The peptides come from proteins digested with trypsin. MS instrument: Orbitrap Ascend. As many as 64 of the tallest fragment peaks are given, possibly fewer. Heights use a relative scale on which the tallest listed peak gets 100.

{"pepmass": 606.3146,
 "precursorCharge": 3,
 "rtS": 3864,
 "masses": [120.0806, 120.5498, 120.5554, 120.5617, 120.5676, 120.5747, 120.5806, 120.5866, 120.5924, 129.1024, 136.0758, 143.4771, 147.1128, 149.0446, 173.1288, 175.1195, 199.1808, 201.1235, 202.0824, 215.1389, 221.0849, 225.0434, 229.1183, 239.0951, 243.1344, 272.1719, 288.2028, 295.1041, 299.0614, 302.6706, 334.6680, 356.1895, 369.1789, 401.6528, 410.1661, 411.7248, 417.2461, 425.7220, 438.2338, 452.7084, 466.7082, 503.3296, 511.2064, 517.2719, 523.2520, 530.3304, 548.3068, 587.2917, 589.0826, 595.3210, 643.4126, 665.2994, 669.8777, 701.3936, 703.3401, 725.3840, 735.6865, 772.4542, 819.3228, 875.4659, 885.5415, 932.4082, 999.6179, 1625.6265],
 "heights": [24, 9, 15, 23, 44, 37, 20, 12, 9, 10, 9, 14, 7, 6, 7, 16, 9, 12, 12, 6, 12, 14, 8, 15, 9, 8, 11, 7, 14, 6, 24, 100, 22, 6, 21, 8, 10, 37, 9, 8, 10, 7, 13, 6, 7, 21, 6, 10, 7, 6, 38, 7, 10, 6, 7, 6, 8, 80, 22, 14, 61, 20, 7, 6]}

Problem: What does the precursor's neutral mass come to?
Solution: Taking the proton mass 1.00728 off the m/z and then multiplying by 3 gives 1815.922 Da.

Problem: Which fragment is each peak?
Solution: 175.1195 is y1; 288.2028 is y2; 334.6680 is b5^2; 401.6528 is b6-17^2; 410.1661 is b6^2; 417.2461 is y3; 466.7082 is b7^2; 523.2520 is b8^2; 530.3304 is y4; 643.4126 is y5; 772.4542 is y6; 819.3228 is b6; 885.5415 is y7; 932.4082 is b7

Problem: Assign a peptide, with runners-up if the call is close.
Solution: {"HRM[Oxidation]INC[Trioxidation]LLELLELR": "fairly high, 85%"}

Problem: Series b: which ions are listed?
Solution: b5, b6, b7 and b8.